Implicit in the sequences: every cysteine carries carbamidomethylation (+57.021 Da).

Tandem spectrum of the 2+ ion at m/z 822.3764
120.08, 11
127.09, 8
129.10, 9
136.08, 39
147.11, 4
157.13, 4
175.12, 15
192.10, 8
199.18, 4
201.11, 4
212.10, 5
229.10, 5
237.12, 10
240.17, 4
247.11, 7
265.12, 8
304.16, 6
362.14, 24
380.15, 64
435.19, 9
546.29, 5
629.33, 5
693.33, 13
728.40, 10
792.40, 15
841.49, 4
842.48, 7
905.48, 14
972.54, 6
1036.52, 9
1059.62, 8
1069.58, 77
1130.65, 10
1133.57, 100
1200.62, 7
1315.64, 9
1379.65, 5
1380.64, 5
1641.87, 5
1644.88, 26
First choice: YTDMPMLVM[Oxidation]LEER [almost certain, 99%]
Mods: oxidation on M9
Molecular formula: C70H114N16O23S3
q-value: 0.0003
Measured neutral mass: 1642.738 Da
Annotated peaks: y1 (175.12), y2 (304.16), y4 (546.29), y5 (693.33), y6 (792.40), y7 (905.48), y8 (1036.52), y9 (1133.57), y11 (1379.65), b2 (265.12), b3 (380.15), y5-CH4SO (629.33), y6-CH4SO (728.40), y9-CH4SO (1069.58), y10-CH4SO (1200.62), y11-CH4SO (1315.64), b2-H2O (247.11), b3-H2O (362.14), a2 (237.12), internal-MP-CO (201.11), internal-MP (229.10), immonium Y (136.08)

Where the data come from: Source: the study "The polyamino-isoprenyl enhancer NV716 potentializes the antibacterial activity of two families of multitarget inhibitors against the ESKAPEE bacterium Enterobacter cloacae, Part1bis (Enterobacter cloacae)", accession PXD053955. Origin (species): Enterobacter cloacae. Sample details: strain: ATCC 23355; material: cell lysate; extract: streptavidin enrichment of click-labelled proteins. Digest: trypsin. Acquisition instrument: Q Exactive Plus. The peak lists were processed by MaxQuant, which moves fragments of known charge to their 1+ m/z.